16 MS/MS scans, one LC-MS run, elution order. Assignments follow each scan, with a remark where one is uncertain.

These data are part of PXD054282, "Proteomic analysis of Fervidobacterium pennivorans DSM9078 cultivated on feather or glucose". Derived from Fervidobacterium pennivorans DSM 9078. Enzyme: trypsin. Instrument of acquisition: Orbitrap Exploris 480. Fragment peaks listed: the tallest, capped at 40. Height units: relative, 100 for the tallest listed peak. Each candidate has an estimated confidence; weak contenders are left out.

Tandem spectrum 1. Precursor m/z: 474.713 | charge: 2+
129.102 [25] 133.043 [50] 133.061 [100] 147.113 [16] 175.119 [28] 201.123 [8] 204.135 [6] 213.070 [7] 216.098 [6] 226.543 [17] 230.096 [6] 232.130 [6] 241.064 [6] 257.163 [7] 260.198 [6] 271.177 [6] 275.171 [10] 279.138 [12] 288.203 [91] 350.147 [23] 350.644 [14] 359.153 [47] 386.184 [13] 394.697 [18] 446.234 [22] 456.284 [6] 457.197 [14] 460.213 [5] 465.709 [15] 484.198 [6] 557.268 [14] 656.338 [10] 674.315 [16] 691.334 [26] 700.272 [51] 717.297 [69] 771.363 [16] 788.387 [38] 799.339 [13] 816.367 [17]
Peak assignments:
133.061 → y1
232.130 → y2
691.334 → y6
788.387 → y7
394.697 → y7^2+
717.297 → b6
359.153 → b6^2+
816.367 → b7
674.315 → y6-NH3
771.363 → y7-NH3
386.184 → y7-NH3^2+
484.198 → b4-NH3
700.272 → b6-NH3
350.147 → b6-H2O^2+
350.644 → b6-NH3^2+
799.339 → b7-NH3
133.043 → a1
230.096 → a2
465.709 → prec-H2O^2+
460.213 → int(SRTD)
557.268 → int(PSRTD)
656.338 → int(PSRTDV)
Assignment: C[+57.0215]PSRTDVN (fairly high)
Bond coverage: 4 of 7
Protein's organism: Fervidobacterium pennivorans

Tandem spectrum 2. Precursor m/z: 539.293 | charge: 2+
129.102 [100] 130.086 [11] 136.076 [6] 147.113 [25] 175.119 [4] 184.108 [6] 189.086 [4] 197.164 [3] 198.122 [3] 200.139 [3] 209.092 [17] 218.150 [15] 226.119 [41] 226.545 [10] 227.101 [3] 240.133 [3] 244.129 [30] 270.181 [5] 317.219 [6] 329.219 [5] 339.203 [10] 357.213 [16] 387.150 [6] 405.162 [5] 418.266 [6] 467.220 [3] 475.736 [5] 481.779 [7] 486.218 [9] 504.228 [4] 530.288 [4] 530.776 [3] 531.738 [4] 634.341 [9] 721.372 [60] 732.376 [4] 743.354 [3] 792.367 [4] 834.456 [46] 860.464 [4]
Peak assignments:
147.113 → y1
218.150 → y2
317.219 → y3
418.266 → y4
634.341 → y6
721.372 → y7
834.456 → y8
481.779 → y9^2+
244.129 → b2
357.213 → b3
129.102 → y1-H2O
130.086 → y1-NH3
200.139 → y2-H2O
226.119 → b2-H2O
227.101 → b2-NH3
339.203 → b3-H2O
743.354 → b7-H2O
329.219 → a3
530.288 → prec-H2O^2+
530.776 → prec-NH3^2+
405.162 → int(SSET)
Assignment: DKISSETVAK (high)
Bond coverage: 8 of 9
Protein's organism: Fervidobacterium pennivorans

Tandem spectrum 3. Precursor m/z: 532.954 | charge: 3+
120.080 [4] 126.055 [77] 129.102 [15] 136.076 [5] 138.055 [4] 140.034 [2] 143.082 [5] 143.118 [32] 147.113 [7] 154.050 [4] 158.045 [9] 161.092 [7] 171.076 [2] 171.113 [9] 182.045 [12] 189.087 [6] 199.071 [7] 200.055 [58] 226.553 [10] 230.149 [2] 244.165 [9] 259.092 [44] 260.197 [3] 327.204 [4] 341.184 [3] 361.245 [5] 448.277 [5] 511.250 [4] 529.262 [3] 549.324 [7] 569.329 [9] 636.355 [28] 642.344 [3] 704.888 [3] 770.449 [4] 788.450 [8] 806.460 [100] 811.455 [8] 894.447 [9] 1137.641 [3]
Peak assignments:
147.113 → y1
244.165 → y2
811.455 → y7
1137.641 → y10
569.329 → y10^2+
704.888 → y13^2+
189.087 → b2
129.102 → y1-H2O
171.076 → b2-H2O
161.092 → a2
Assignment: STGDVPTKPELVEPK (medium)

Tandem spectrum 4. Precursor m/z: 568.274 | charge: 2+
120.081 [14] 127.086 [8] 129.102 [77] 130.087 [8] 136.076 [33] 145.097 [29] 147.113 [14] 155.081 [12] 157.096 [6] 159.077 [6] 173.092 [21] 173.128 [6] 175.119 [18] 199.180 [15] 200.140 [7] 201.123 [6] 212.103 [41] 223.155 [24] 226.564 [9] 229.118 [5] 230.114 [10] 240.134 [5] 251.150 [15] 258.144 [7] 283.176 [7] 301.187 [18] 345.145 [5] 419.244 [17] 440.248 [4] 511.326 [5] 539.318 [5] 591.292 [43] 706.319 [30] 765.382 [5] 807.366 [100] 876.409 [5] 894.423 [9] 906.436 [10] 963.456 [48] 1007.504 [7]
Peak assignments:
175.119 → y1
419.244 → y3
591.292 → y5
706.319 → y6
807.366 → y7
906.436 → y8
963.456 → y9
173.092 → b2
230.114 → b3
155.081 → b2-H2O
212.103 → b3-H2O
145.097 → a2
129.102 → int(GV-CO)
157.096 → int(GV)
159.077 → int(TG)
173.128 → int(VT-CO)
201.123 → int(VT)
240.134 → int(TGV-H2O)
258.144 → int(TGV)
Assignment: ATGVTDGDMLR (high)
Bond coverage: 7 of 10
Protein's organism: Fervidobacterium pennivorans

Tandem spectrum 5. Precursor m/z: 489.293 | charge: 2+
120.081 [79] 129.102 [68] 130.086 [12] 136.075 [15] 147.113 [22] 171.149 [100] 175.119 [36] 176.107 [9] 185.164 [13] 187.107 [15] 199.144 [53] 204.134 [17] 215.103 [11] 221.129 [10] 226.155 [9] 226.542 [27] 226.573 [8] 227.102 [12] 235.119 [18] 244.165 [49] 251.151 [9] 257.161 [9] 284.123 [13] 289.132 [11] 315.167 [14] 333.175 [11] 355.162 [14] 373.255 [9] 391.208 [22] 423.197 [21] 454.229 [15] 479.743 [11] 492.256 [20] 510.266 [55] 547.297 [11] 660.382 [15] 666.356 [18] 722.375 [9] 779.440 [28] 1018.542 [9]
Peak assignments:
510.266 → y5
666.356 → y7
779.440 → y8
199.144 → b2
492.256 → y5-H2O
171.149 → a2
391.208 → int(GVPH)
Assignment: VVIGVPHGVT (medium)

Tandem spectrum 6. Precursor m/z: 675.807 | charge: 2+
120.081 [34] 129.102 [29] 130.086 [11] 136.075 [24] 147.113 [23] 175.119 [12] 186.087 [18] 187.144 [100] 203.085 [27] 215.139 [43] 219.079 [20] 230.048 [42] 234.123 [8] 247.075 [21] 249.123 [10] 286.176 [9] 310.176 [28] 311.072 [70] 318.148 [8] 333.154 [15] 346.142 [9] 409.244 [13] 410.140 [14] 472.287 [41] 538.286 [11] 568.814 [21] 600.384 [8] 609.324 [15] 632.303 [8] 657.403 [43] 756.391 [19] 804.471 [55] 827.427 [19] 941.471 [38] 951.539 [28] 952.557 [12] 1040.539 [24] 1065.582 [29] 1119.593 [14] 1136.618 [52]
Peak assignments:
147.113 → y1
310.176 → y2
409.244 → y3
538.286 → y4
609.324 → y5
756.391 → y6
827.427 → y7
941.471 → y8
1040.539 → y9
311.072 → b2
410.140 → b3
129.102 → y1-H2O
130.086 → y1-NH3
247.075 → b2-CH4SO
346.142 → b3-CH4SO
333.154 → int(NAF)
120.081 → Imm-F
136.075 → Imm-Y
Assignment: M[+15.9949]M[+31.9898]VNAFAEVYK (fairly high)
Bond coverage: 9 of 10
Protein's organism: Fervidobacterium pennivorans

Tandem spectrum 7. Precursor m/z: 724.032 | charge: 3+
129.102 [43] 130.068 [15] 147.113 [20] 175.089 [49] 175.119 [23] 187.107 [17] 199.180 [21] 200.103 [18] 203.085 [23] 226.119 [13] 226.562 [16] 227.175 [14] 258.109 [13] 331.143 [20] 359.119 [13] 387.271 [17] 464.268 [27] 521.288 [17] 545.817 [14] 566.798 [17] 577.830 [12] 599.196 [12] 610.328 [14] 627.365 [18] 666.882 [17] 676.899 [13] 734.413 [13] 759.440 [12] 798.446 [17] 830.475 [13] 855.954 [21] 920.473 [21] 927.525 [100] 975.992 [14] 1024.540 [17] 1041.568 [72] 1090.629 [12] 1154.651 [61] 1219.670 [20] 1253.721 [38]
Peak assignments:
175.119 → y1
387.271 → y3
759.440 → y6
830.475 → y7
927.525 → y8
464.268 → y8^2+
1041.568 → y9
521.288 → y9^2+
1154.651 → y10
577.830 → y10^2+
1253.721 → y11
627.365 → y11^2+
676.899 → y12^2+
734.413 → y13^2+
798.446 → y15^2+
855.954 → y16^2+
920.473 → y17^2+
203.085 → b2
331.143 → b3
1024.540 → y9-NH3
975.992 → y18-NH3^2+
175.089 → a2
200.103 → int(AQ)
258.109 → int(QE)
359.119 → int(N[+0.9840]GAD)
Assignment: MAQEN[+0.9840]GADVVINPAEKDLVR (high)
Bond coverage: 14 of 19
Protein's organism: Fervidobacterium pennivorans

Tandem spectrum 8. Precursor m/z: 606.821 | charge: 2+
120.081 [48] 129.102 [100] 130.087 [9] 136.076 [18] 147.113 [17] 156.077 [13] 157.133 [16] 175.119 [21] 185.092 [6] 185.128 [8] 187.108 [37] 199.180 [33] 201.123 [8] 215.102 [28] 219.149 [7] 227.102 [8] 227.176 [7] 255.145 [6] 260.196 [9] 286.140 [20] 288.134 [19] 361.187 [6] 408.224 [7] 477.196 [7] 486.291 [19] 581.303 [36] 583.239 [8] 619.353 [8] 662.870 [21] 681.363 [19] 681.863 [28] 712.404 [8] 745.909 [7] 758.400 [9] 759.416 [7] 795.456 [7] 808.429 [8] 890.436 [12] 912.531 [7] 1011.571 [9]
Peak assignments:
156.077 → y1
255.145 → y2
581.303 → y6
808.429 → y8
288.134 → b3-H2O
120.081 → Imm-F
Assignment: GTFVNIPAGTVH (medium)

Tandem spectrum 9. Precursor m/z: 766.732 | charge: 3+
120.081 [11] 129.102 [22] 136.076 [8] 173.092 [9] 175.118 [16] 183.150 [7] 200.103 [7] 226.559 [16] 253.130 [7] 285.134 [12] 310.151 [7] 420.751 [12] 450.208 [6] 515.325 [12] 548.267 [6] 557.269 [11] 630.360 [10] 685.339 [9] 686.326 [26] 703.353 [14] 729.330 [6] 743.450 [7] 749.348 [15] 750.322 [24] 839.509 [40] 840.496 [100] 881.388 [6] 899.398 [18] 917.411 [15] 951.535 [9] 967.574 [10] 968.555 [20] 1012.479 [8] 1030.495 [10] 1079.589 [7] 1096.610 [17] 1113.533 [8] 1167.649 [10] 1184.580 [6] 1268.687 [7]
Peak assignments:
175.118 → y1
515.325 → y4
630.360 → y5
743.450 → y6
840.496 → y7
420.751 → y7^2+
968.555 → y8
1096.610 → y9
1167.649 → y10
1268.687 → y11
285.134 → b2
729.330 → b7
917.411 → b9
1030.495 → b10
951.535 → y8-NH3
1079.589 → y9-NH3
899.398 → b9-H2O
450.208 → b9-H2O^2+
1012.479 → b10-H2O
1113.533 → b11-H2O
557.269 → b11-H2O^2+
1184.580 → b12-H2O
173.092 → int(TA)
200.103 → int(AQ)
120.081 → Imm-F
Assignment: FHTQTGGSTLTAQQPLN[+0.9840]NIIR (fairly high) or FHTQTGGSTLTAQQPLNN[+0.9840]IIR (very low)
Bond coverage: 12 of 20
Protein's organism: Fervidobacterium pennivorans

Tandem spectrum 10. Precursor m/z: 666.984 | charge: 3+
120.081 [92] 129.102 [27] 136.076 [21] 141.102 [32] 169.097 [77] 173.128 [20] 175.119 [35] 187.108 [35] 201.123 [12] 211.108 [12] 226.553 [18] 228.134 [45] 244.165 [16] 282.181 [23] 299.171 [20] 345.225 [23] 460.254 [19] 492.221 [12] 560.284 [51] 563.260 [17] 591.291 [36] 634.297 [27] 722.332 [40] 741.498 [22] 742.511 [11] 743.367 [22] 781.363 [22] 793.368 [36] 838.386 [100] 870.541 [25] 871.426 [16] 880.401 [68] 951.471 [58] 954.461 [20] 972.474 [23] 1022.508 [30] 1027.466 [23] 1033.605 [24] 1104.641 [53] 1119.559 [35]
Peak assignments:
175.119 → y1
345.225 → y3
460.254 → y4
591.291 → y5
722.332 → y6
793.368 → y7
880.401 → y8
1027.466 → y9
743.367 → b6
871.426 → b7
972.474 → b8
954.461 → b8-H2O
120.081 → Imm-F
Assignment: ENRITEQTFSAMMDAVR (high)
Bond coverage: 10 of 16
Protein's organism: Fervidobacterium pennivorans

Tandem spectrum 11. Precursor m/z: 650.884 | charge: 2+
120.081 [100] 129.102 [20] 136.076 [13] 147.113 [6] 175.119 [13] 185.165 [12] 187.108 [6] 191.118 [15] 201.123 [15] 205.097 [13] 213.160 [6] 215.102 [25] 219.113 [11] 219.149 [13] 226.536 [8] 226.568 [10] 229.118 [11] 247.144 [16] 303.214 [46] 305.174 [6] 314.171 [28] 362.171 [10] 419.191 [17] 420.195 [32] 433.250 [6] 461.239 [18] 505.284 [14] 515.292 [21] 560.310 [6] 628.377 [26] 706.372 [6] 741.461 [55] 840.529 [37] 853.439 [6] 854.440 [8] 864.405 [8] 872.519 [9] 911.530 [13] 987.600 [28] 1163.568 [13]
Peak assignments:
175.119 → y1
303.214 → y2
515.292 → y4
628.377 → y5
741.461 → y6
840.529 → y7
987.600 → y8
215.102 → b2
314.171 → b3
461.239 → b4
560.310 → b5
187.108 → a2
185.165 → int(VI-CO)
213.160 → int(VI)
219.149 → int(VF-CO)
247.144 → int(VF)
362.171 → int(DVF)
120.081 → Imm-F
Assignment: VDVFVILPDKR (high)
Bond coverage: 8 of 10
Protein's organism: Fervidobacterium pennivorans

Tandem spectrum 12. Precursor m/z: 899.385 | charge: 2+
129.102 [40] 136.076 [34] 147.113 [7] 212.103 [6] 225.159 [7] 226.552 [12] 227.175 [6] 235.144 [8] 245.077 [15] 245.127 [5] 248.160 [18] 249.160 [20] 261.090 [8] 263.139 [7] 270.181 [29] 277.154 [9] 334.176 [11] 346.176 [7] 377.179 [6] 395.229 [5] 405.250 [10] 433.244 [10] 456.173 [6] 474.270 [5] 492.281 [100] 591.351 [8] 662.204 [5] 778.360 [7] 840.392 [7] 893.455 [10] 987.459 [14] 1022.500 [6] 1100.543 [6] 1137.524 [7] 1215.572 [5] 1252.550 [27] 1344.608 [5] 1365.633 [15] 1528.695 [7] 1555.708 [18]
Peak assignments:
263.139 → b2
377.179 → b3
245.077 → y2-H2O
245.127 → b2-H2O
235.144 → a2
136.076 → Imm-Y
Assignment: VYNPDGTTPWTTAMED (very low)

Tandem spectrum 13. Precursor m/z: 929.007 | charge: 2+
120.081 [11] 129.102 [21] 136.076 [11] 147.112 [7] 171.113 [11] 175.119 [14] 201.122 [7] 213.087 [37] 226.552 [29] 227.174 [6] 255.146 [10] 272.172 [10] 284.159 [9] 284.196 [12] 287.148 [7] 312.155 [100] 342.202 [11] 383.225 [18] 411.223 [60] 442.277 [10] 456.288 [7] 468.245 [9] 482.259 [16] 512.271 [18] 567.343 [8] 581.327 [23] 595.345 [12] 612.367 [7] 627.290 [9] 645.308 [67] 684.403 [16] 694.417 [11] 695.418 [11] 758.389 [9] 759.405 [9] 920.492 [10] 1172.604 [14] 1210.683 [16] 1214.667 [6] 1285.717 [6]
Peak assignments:
175.119 → y1
272.172 → y2
442.277 → y4
684.403 → y6
1210.683 → y11
1172.604 → b10
255.146 → y2-NH3
287.148 → b2-NH3
120.081 → Imm-F
Assignment: FRINDLQLGDIEGIPR picked at isotope +1 (fairly high)
Bond coverage: 5 of 15
Protein's organism: Fervidobacterium pennivorans

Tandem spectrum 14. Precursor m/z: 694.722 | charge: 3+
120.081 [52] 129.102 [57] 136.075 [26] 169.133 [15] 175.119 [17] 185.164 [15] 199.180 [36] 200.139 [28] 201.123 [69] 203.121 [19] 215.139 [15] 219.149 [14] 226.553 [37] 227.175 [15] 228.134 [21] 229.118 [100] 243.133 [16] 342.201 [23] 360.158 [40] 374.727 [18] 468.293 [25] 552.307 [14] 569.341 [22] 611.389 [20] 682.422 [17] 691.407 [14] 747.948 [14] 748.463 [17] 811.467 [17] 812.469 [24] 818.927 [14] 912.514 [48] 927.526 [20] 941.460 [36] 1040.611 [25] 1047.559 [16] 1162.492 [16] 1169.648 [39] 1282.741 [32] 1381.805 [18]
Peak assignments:
175.119 → y1
468.293 → y4
569.341 → y5
682.422 → y6
811.467 → y7
912.514 → y8
1040.611 → y9
1169.648 → y10
1282.741 → y11
1381.805 → y12
691.407 → y12^2+
747.948 → y13^2+
812.469 → y14^2+
927.526 → y16^2+
229.118 → b2
360.158 → b3
552.307 → y5-NH3
201.123 → a2
215.139 → int(IT)
243.133 → int(EI)
342.201 → int(VEI)
Assignment: VEMVEIVIEKTEITPVPR (high)
Bond coverage: 14 of 17
Protein's organism: Fervidobacterium pennivorans

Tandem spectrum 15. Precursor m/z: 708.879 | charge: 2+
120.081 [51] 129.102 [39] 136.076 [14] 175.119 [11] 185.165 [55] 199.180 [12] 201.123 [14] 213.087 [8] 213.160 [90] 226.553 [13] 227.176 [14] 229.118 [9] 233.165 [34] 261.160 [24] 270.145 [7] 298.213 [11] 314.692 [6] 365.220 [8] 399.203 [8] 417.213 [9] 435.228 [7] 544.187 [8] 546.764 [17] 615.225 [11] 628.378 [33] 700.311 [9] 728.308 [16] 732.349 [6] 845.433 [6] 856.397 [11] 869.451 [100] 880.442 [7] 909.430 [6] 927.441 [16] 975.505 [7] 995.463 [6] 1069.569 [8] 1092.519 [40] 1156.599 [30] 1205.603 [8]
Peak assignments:
175.119 → y1
869.451 → y7
1069.569 → y9
1156.599 → y10
261.160 → b2
435.228 → b4
417.213 → b4-H2O
233.165 → a2
120.081 → Imm-F
136.076 → Imm-Y
Assignment: FLSSIPFSYSIR (fairly high)
Bond coverage: 5 of 11
Protein's organism: Fervidobacterium pennivorans

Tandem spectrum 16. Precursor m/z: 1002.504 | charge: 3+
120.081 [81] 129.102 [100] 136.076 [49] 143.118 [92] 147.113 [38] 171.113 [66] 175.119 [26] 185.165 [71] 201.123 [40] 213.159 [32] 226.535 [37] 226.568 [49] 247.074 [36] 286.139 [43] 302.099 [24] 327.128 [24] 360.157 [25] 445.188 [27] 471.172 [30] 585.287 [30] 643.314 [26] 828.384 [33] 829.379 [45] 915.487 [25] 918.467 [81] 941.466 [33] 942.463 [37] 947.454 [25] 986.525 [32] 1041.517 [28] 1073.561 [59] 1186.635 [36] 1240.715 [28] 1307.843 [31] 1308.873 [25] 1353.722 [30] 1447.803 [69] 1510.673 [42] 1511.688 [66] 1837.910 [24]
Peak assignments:
147.113 → y1
828.384 → y7
941.466 → y8
171.113 → b2
286.139 → b3
585.287 → b6
1041.517 → b10
129.102 → y1-H2O
143.118 → a2
302.099 → int(DAD)
471.172 → int(PEDE)
120.081 → Imm-F
136.076 → Imm-Y
942.463 → y8 isotope
Assignment: AVDADLIDDIVKNLPEDEVIFEYANGK (fairly high)
Bond coverage: 7 of 26
Protein's organism: Fervidobacterium pennivorans